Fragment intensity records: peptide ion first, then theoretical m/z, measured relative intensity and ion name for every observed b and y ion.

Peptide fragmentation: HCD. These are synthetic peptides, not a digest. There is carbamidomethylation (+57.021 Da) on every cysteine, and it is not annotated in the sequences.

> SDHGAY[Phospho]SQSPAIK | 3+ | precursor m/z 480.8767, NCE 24
147.11,0.300 "y1+"
214.65,0.160 "y4++"
258.16,0.090 "y5++"
260.20,0.110 "y2+"
322.19,0.020 "y6++"
331.23,0.040 "y3+"
340.13,0.020 "b3+"
356.11,0.360 "b6++"
365.71,0.040 "y7++"
397.15,0.020 "b4+"
399.63,0.240 "b7++"
428.29,0.860 "y4+"
463.66,0.190 "b8++"
468.18,0.380 "b5+"
507.17,0.200 "b9++"
515.32,1.000 "y5+"
555.70,0.060 "b10++"
591.22,0.090 "b11++"
643.38,0.160 "y6+"
677.30,0.020 "y12++"
711.21,0.450 "b6+"
730.41,0.080 "y7+"
798.25,0.180 "b7+"
926.30,0.080 "b8+"
1013.34,0.020 "b9+"
1181.43,0.060 "b11+"

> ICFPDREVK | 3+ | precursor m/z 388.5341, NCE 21
147.11,0.040 "y1+"
246.18,0.090 "y2+"
266.17,0.020 "y4++"
274.12,0.110 "b2+"
372.21,0.130 "y6++"
445.74,0.600 "y7++"
459.71,0.030 "b7++"
518.24,0.010 "b4+"
525.76,1.000 "y8++"
531.32,0.020 "y4+"
743.40,0.150 "y6+"

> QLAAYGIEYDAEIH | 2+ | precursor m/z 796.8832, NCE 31
156.08,1.000 "y1+"
242.15,0.600 "b2+"
269.16,0.460 "y2+"
313.19,0.600 "b3+"
384.22,0.260 "b4+"
398.20,0.140 "y3+"
469.24,0.330 "y4+"
547.29,0.030 "b5+"
584.27,0.190 "y5+"
604.31,0.030 "b6+"
605.27,0.100 "y10++"
747.33,0.310 "y6+"
876.37,0.380 "y7+"
989.46,0.140 "y8+"
1046.48,0.680 "y9+"
1209.54,0.380 "y10+"
1280.58,0.220 "y11+"
1351.62,0.300 "y12+"
1464.70,0.020 "y13+"

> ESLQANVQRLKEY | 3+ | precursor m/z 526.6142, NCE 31
182.08,0.060 "y1+"
217.08,0.070 "b2+"
311.12,0.050 "y2+"
354.71,0.010 "y5++"
418.73,0.060 "y6++"
439.22,0.060 "y3+"
468.27,0.100 "y7++"
525.29,0.330 "y8++"
552.30,0.080 "y4+"
560.81,1.000 "y9++"
624.84,0.440 "y10++"
634.36,0.020 "b11++"
681.38,0.150 "y11++"
708.40,0.050 "y5+"
724.90,0.060 "y12++"
836.46,0.090 "y6+"
935.53,0.040 "y7+"
1049.57,0.040 "y8+"
1120.61,0.040 "y9+"

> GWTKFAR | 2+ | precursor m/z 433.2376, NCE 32
175.12,0.140 "y1+"
244.11,0.390 "b2+"
246.16,0.080 "y2+"
261.16,0.030 "y4++"
311.69,0.140 "y5++"
345.16,0.030 "b3+"
393.22,0.480 "y3+"
404.73,0.070 "y6++"
521.32,0.430 "y4+"
622.37,1.000 "y5+"

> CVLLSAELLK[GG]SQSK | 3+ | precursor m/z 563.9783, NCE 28
147.11,0.100 "y1+"
234.14,0.140 "y2+"
260.11,0.540 "b2+"
346.19,0.080 "y5++"
362.20,0.060 "y3+"
373.19,0.270 "b3+"
402.73,0.280 "y6++"
449.24,0.660 "y4+"
459.27,0.240 "y7++"
486.27,0.140 "b4+"
523.80,0.050 "y8++"
559.31,0.070 "y9++"
573.31,0.080 "b5+"
602.83,0.350 "y10++"
621.35,0.020 "b10++"
644.34,0.090 "b6+"
659.37,0.400 "y11++"
691.37,1.000 "y5+"
715.91,0.760 "y12++"
765.45,0.040 "y13++"
772.41,0.020 "b13++"
773.39,0.430 "b7+"
804.46,0.650 "y6+"
886.47,0.170 "b8+"
917.54,0.260 "y7+"
999.55,0.050 "b9+"
1046.58,0.100 "y8+"
1117.62,0.050 "y9+"
1204.65,0.180 "y10+"